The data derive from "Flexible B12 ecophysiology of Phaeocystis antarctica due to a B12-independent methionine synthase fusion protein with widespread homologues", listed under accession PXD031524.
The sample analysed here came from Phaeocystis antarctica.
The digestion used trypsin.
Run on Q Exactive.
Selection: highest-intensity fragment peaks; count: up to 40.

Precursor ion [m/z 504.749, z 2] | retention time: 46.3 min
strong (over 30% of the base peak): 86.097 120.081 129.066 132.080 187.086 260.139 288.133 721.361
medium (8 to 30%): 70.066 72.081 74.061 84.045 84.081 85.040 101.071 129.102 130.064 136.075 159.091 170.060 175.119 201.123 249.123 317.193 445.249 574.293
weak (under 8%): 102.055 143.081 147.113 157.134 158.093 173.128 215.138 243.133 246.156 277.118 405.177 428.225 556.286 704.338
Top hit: TWFEQAAR (confidence 99%)
Modified residues: none
Formula: C46H65N13O13
Monoisotopic mass: 1007.4825 Da
Explained intensity: 57%
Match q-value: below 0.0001
Protein's organism: Phaeocystis antarctica
Precursor neutral mass: 1007.483 Da
Order not shown by the fragments: T1-W2
Peak assignments: 175.119 = y1, 246.156 = y2, 317.193 = y3, 445.249 = y4, 574.293 = y5, 721.361 = y6, 288.133 = b2, 158.093 = y1-NH3, 428.225 = y4-NH3, 556.286 = y5-H2O, 704.338 = y6-NH3, 74.061 = a1, 260.139 = a2, 143.081 = internal AA, 249.123 = internal FE-CO, 277.118 = internal FE, 405.177 = internal FEQ, 84.045 = immonium E-H2O, 101.071 = immonium Q, 102.055 = immonium E, 120.081 = immonium F, 159.091 = immonium W